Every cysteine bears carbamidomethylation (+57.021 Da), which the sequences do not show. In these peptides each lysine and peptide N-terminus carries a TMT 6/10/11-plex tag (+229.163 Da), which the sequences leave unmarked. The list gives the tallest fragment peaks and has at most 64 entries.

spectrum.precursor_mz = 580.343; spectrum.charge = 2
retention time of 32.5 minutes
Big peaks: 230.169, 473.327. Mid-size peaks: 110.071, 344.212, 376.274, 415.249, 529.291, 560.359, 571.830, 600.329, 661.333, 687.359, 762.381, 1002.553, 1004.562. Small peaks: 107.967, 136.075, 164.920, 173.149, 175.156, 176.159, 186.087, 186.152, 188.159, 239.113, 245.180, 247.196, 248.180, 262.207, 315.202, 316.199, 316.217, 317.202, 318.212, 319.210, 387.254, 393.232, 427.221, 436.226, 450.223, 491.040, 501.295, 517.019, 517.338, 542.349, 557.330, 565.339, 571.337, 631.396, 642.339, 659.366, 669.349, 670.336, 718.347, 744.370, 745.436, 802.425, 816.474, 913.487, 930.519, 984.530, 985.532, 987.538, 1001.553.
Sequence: NANASPK
Reliability: almost certain
Mods: only the fixed ones; Chemical formula: C44[13C]8H88N12[15N]2O15; Intensity explained: 60%
Peak labels: 376.274 -> y1, 473.327 -> y2, 560.359 -> y3, 631.396 -> y4, 316.199 -> y4++, 745.436 -> y5, 816.474 -> y6, 344.212 -> b1, 415.249 -> b2, 529.291 -> b3, 600.329 -> b4, 687.359 -> b5, 542.349 -> y3-H2O, 669.349 -> b5-H2O, 670.336 -> b5-NH3, 316.217 -> a1, 387.254 -> a2, 501.295 -> a3, 659.366 -> a5, 571.337 -> p-H2O++, 571.830 -> p-NH3++, 186.087 -> int(AN), 230.169 -> intact tag

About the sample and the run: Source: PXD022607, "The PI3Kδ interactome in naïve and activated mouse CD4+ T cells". Sample: Mus musculus. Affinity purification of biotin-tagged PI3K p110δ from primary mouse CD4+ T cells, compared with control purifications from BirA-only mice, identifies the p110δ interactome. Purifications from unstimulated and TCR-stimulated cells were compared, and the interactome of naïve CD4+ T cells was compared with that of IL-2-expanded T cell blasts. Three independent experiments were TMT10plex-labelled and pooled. Recorded for this sample: material: CD4+ T cell blasts; extract: streptavidin affinity purification; mixed: p110δ-AviTag vs control pull-down, unstimulated vs TCR-stimulated. The digestion used trypsin. Acquisition: HCD on Q Exactive Plus.